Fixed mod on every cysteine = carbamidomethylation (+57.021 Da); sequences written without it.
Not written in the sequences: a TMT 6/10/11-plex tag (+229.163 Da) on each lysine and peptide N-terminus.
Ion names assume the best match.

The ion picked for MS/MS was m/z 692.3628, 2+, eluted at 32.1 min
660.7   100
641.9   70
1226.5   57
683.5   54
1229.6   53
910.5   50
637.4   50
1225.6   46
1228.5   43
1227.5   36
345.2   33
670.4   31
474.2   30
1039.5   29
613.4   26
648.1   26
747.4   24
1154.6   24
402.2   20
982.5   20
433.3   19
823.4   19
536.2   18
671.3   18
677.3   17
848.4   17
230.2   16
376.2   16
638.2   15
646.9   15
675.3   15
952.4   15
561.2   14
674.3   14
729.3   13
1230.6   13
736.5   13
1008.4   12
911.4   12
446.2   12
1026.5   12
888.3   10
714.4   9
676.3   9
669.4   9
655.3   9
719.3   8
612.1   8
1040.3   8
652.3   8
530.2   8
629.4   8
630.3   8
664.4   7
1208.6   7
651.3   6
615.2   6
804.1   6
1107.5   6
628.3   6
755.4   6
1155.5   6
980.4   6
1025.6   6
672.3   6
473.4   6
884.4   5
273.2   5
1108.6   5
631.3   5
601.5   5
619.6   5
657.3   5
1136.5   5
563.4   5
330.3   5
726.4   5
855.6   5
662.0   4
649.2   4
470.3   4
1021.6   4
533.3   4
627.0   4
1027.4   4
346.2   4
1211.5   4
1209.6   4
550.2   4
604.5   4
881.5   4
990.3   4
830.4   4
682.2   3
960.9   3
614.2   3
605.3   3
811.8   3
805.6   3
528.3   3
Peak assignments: 376.2 [y1]; 536.2 [y2]; 637.4 [y3]; 736.5 [y4]; 823.4 [y5]; 910.5 [y6]; 1039.5 [y7]; 345.2 [b1]; 474.2 [b2]; 561.2 [b3]; 747.4 [b5]; 848.4 [b6]; 1008.4 [b7]; 729.3 [b5-H2O]; 830.4 [b6-H2O]; 446.2 [a2]; 533.3 [a3]; 980.4 [a7]; 719.3 [a5 or y4-NH3]; 683.5 [prec-H2O 2+]; 638.2 [y3 isotope]; 911.4 [y6 isotope]; 1040.3 [y7 isotope]
Top hit: DESSVTCK
Reliability: secure, 99%
Molecular formula: C51[13C]8H100N12[15N]2O21S
Monoisotopic mass: 1382.7117 Da
Intensity explained: 32%
Protein: Huntingtin (Htt, P42859)
Protein positions: 797-804
Taxon: Mus musculus
Precursor neutral mass: 1382.711 Da
Order not fixed by the main ion series: none

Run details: Species: Mus musculus. The peptides result from digestion with trypsin. Acquired on Orbitrap Fusion Lumos with CID. Fragment tolerance: 0.5 m/z.